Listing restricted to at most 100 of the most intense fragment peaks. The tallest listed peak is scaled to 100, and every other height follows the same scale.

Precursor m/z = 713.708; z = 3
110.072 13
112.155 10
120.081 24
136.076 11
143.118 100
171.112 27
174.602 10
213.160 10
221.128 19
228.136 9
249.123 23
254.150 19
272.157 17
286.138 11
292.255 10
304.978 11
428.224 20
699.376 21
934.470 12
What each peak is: 428.224 (y4) | 699.376 (y7) | 934.470 (y17^2) | 171.112 (b2) | 272.157 (b3) | 254.150 (b3-H2O) | 143.118 (a2) | 213.160 (internal VI) | 221.128 (internal TF-CO) | 249.123 (internal TF) | 110.072 (imm(H)) | 120.081 (imm(F))
Peptide call: GITFVIITHDDEVASIGHSK (possible)

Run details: The sample material stems from Bacillus subtilis subsp. subtilis str. 168. Recorded for this sample: strain: 168. Proteins were cut into peptides with trypsin. These spectra were measured on Q Exactive.